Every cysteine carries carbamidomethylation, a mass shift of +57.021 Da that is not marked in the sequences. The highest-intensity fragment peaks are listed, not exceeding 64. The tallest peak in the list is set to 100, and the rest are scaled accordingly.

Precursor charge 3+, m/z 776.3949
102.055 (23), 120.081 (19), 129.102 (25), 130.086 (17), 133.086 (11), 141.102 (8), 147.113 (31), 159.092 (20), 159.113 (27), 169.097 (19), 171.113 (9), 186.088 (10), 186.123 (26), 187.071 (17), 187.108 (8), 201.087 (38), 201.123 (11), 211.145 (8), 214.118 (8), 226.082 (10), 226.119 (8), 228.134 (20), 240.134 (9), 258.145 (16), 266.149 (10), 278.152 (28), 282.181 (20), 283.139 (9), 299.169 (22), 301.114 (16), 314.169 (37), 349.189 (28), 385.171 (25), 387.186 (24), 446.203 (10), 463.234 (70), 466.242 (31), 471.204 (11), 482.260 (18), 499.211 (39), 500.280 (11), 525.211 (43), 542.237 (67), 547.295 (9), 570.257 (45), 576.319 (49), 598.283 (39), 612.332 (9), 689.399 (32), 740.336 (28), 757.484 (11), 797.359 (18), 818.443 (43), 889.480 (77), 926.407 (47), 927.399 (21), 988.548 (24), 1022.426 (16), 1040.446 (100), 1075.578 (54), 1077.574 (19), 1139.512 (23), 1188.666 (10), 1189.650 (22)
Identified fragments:
m/z 147.113: y1 +K
m/z 278.152: y2 +M
m/z 349.189: y3 +A
m/z 463.234: y4 +N
m/z 576.319: y5 +I
m/z 689.399: y6 +L
m/z 818.443: y7 +E
m/z 889.480: y8 +A
m/z 988.548: y9 +V
m/z 1075.578: y10 +S
m/z 1188.666: y11 +I
m/z 169.097: b2 +AP
m/z 240.134: b3 +A
m/z 542.237: b6 +NGM
m/z 740.336: b8 +PT
m/z 797.359: b9 +G
m/z 926.407: b10 +E
m/z 1040.446: b11 +N
m/z 1139.512: b12 +V
m/z 129.102: y1-H2O
m/z 130.086: y1-NH3
m/z 446.203: y4-NH3
m/z 525.211: b6-NH3
m/z 1022.426: b11-H2O
m/z 141.102: a2
m/z 159.113: int(SV-CO)
m/z 171.113: int(VA)
m/z 186.088: int(AN)
m/z 186.123: int(NV-CO)
m/z 187.071: int(GE)
m/z 187.108: int(SV)
m/z 201.087: int(AE)
m/z 201.123: int(IS)
m/z 214.118: int(NV)
m/z 228.134: int(IN)
m/z 258.145: int(SVA)
m/z 283.139: int(PAN)
m/z 299.169: int(INA)
m/z 301.114: int(GEN)
m/z 314.169: int(AEL)
m/z 385.171: int(PTGE)
m/z 387.186: int(SVAE)
m/z 471.204: int(PANGM)
m/z 499.211: int(PTGEN)
m/z 598.283: int(PTGENV)
m/z 102.055: E immonium
First choice: APANGMPTGENVISVAELINAMK (98%)
Chemical formula: C99H167N27O33S2
Theoretical neutral mass: 2326.1661 Da
Precursor error: -1.4 ppm
Bonds covered: 18 of 22
Organism: Homo sapiens
Order taken from the database: A1-P2, N4-M6, P7-T8

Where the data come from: Origin (species): Homo sapiens. The sample: material: primary macrophages; treatment: influenza A virus infection (H3N2 Udorn); time: 6 h; extract: phosphopeptide enrichment (iron affinity); method: Q Exactive positive DDA top10 HCD, 110 min gradient. Spectra were acquired by HCD fragmentation.